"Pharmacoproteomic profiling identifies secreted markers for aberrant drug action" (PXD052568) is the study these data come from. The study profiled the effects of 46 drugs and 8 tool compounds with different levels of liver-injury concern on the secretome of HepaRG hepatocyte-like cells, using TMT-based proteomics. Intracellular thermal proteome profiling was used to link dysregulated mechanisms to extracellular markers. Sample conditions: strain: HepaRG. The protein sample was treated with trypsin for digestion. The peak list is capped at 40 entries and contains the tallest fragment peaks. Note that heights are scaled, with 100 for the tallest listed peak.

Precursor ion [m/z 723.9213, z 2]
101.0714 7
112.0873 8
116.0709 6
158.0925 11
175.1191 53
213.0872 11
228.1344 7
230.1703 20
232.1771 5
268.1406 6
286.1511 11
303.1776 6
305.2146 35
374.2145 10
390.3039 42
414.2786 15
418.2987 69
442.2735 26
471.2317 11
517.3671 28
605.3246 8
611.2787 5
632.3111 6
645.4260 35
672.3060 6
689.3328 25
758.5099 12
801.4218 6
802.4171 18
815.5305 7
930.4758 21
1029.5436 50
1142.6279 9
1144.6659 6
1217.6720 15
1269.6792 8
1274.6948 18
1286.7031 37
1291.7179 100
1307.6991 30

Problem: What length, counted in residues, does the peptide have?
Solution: Length: 11 residues.

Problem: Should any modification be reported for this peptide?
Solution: Yes (a TMTpro tag on the N-terminus).

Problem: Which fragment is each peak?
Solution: imm. Q at 101.0714 | imm. R-NH3 at 112.0873 | y1-NH3 at 158.0925 | y1 at 175.1191 | int(VQ) at 228.1344 | y2-NH3 at 286.1511 | y2 at 303.1776 | cleaved tag at 305.2146 | y3 at 374.2145 | a1 at 390.3039 | b1 at 418.2987 | y4-NH3 at 471.2317 | b2 at 517.3671 | y6 at 632.3111 | b3 at 645.4260 | y7-NH3 at 672.3060 | y7 at 689.3328 | b4 at 758.5099 | y8 at 802.4171 | b5 at 815.5305 | y9 at 930.4758 | y10 at 1029.5436 | b9 at 1144.6659

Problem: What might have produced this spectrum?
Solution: [+304.2071]-IVQLGGSNAQR
ID confidence: near certain, 99%

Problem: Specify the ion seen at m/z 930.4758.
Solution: m/z 930.4758 represents y9, namely the last 9 residues (QLGGSNAQR), charge 1+.

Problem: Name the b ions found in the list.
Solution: b1, b2, b3, b4, b5 and b9.